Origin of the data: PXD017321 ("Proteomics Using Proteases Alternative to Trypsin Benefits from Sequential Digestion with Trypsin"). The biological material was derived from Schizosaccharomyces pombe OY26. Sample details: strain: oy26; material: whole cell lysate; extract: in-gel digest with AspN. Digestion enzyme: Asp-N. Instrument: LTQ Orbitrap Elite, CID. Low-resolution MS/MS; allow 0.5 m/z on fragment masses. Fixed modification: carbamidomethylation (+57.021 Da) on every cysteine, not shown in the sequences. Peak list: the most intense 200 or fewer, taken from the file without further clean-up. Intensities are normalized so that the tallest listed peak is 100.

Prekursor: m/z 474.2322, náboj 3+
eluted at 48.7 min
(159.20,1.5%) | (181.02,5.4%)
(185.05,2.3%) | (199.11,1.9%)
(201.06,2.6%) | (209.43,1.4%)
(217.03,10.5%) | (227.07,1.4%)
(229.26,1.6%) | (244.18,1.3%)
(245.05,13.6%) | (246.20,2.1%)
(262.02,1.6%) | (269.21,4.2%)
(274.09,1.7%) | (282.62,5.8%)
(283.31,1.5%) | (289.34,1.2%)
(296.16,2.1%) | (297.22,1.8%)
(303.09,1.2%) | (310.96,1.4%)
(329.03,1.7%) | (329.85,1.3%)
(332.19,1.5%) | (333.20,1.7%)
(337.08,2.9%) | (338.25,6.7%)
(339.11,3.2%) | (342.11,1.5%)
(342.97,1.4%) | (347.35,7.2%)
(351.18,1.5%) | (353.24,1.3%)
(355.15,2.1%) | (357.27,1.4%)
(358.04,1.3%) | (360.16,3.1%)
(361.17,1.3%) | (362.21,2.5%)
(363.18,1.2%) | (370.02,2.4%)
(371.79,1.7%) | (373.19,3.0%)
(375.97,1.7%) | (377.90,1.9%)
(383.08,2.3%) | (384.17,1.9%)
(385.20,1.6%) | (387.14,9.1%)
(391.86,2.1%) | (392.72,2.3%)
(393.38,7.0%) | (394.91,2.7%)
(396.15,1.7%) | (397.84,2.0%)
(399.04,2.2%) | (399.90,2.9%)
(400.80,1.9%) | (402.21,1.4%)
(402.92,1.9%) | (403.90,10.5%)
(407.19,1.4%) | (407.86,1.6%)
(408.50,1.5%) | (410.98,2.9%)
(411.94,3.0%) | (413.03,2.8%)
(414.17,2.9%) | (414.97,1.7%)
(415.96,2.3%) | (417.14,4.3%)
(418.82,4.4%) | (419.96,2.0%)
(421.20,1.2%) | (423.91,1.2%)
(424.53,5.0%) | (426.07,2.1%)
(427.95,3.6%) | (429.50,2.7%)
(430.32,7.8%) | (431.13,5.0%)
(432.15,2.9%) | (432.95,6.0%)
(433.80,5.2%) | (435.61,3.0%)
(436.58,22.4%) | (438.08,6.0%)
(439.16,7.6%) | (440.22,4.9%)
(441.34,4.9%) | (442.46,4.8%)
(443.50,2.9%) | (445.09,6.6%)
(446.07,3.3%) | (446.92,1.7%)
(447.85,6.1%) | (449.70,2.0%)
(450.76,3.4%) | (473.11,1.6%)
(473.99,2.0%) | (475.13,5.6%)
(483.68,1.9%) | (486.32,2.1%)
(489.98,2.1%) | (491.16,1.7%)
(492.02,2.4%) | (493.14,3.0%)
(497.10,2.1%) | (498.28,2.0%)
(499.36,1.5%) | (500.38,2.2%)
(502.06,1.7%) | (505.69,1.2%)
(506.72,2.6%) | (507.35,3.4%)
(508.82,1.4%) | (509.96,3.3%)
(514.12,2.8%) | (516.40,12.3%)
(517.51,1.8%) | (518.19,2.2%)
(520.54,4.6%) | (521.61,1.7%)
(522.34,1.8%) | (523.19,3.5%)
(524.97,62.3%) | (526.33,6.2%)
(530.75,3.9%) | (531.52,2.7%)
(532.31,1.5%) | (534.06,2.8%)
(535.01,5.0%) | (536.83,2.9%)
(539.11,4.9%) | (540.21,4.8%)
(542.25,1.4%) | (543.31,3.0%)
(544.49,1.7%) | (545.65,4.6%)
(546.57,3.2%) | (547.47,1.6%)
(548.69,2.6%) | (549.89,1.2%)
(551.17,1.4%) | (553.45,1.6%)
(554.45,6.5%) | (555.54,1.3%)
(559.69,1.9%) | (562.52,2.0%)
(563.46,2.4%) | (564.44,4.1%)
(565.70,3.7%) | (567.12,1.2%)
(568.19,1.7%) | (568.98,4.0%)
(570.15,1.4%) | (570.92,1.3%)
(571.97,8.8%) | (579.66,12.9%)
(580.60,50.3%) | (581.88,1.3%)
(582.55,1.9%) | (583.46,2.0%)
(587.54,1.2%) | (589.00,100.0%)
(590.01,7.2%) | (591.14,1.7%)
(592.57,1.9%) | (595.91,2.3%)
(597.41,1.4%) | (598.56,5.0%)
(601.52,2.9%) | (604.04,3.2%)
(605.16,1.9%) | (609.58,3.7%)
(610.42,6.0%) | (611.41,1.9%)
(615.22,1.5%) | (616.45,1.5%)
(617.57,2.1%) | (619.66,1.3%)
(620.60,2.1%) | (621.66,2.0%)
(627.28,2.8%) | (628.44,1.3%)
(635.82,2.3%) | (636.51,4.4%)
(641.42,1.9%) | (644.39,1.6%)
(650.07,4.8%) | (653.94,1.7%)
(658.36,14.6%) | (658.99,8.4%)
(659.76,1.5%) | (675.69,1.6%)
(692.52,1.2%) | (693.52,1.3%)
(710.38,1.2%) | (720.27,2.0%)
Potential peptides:
#1 DEQNQLEFKRN	highly likely
Modifications: none; Molecular formula: C59H93N19O22; Backbone bonds with an ion: 3 of 10; Species: Schizosaccharomyces pombe; Residues whose order the peaks leave open: D1-E2, N4-Q5, L6-N11
Fragment matches:
ion	m/z
y6²⁺	403.90
y8²⁺	524.97
y9²⁺	589.00
b2	245.05
b3	373.19
a2	217.03